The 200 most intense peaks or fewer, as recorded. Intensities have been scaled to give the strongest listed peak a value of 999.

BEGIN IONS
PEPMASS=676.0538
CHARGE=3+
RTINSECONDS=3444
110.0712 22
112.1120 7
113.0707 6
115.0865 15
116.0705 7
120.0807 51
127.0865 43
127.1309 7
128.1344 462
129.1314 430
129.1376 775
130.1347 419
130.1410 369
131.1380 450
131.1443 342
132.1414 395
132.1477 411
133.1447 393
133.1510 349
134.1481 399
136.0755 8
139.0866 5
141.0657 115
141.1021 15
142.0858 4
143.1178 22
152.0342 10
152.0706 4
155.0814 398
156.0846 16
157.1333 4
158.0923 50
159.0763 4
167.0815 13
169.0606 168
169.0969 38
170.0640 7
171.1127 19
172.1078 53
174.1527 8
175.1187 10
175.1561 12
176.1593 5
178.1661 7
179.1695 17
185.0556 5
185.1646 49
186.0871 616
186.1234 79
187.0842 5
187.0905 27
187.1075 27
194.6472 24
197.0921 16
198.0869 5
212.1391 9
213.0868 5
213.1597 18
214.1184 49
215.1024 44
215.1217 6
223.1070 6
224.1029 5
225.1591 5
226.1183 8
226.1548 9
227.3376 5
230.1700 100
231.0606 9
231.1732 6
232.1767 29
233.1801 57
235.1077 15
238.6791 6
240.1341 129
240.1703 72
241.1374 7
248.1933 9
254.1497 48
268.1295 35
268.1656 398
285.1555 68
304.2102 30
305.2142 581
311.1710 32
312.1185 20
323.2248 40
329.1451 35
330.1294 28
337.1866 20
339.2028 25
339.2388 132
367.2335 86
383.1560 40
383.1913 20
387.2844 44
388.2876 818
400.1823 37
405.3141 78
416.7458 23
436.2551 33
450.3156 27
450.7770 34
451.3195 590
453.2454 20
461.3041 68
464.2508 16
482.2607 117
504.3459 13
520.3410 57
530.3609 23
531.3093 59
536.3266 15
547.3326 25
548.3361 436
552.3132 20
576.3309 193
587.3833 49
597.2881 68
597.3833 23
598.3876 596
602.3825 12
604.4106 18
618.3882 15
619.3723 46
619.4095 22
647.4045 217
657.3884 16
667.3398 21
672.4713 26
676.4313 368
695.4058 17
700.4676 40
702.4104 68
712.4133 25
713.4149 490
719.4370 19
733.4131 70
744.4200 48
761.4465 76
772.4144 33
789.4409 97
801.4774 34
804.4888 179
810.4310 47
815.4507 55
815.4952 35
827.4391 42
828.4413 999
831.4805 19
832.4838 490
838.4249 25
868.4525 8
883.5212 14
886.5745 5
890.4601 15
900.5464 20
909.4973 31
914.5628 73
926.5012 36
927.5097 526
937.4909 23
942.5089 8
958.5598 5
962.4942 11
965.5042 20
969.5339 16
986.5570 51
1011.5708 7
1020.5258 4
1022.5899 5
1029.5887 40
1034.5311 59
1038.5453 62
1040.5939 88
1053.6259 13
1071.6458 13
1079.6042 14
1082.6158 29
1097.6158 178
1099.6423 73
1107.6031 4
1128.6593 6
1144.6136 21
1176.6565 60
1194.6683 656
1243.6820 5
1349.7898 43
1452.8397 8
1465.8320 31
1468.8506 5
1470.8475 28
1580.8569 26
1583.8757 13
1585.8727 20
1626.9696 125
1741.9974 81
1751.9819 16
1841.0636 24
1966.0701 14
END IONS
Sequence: ANVDK[+304.2071]PGLVDDFK[+304.2071] [0.99]
Modified residues: a TMTpro tag on K5 and a TMTpro tag on K13
Theoretical neutral mass: 2025.1392 Da
Error: +0.2 ppm
Explained intensity: 77%
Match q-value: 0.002
Order not fixed by the main ion series: A1-N2
Ion assignments: 120.0807 [immonium F] | 127.0865 [PG-CO internal] | 127.1309 [tag reporter] | 128.1344 [tag reporter] | 129.1314 [tag reporter] | 129.1376 [tag reporter] | 130.1347 [tag reporter] | 130.1410 [tag reporter] | 131.1380 [tag reporter] | 131.1443 [tag reporter] | 132.1414 [tag reporter] | 132.1477 [tag reporter] | 133.1447 [tag reporter] | 133.1510 [tag reporter] | 134.1481 [tag reporter] | 143.1178 [GL-CO internal] | 155.0814 [PG internal] | 156.0846 [PG internal iso1] | 158.0923 [a2] | 169.0606 [b2-NH3] | 170.0640 [b2-NH3 iso1] | 171.1127 [GL internal] | 185.1646 [LV-CO internal] | 186.0871 [b2] | 186.1234 [NV-CO internal] | 187.0905 [b2 iso1] | 187.1075 [VD-CO internal] | 213.1597 [LV internal] | 214.1184 [NV internal] | 215.1024 [VD internal] | 215.1217 [NV internal iso1] | 231.0606 [DD internal] | 268.1295 [b3-NH3] | 268.1656 [PGL internal] | 285.1555 [b3] | 305.2142 [intact tag] | 329.1451 [NVD internal] | 330.1294 [VDD internal] | 367.2335 [PGLV internal] | 383.1560 [b4-NH3] | 400.1823 [b4] | 416.7458 [b5²⁺] | 451.3195 [y1] | 482.2607 [PGLVD internal] | 520.3410 [DK[+304.2071]-CO internal] | 530.3609 [K[+304.2071]P internal] | 548.3361 [DK[+304.2071] internal] | 587.3833 [K[+304.2071]PG internal] | 597.2881 [PGLVDD internal] | 598.3876 [y2] | 647.4045 [VDK[+304.2071] internal] | 695.4058 [y3-H2O] | 700.4676 [K[+304.2071]PGL internal] | 702.4104 [DK[+304.2071]PG internal] | 713.4149 [y3] | 761.4465 [NVDK[+304.2071] internal] | 804.4888 [a5] | 810.4310 [y4-H2O] | 815.4507 [b5-NH3] | 828.4413 [y4] | 832.4838 [b5] | 909.4973 [y5-H2O] | 927.5097 [y5] | 958.5598 [a7] | 969.5339 [b7-NH3] | 986.5570 [b7] | 1022.5899 [y6-H2O] | 1040.5939 [y6] | 1071.6458 [a8] | 1079.6042 [y7-H2O] | 1082.6158 [b8-NH3] | 1097.6158 [y7] | 1099.6423 [b8] | 1176.6565 [y8-H2O] | 1194.6683 [y8] | 1626.9696 [y9] | 1741.9974 [y10] | 1841.0636 [y11]

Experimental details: Species sampled: Rattus norvegicus. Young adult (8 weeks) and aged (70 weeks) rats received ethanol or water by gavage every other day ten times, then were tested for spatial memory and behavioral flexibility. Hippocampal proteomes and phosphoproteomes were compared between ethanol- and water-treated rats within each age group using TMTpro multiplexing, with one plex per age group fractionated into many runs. Sample details: material: hippocampus; time: aged (70 weeks old at start); tmt mix: ethanol gavage and water gavage rats; fraction: 21. Protein cleavage by trypsin. Note that the instrument was Q Exactive HF.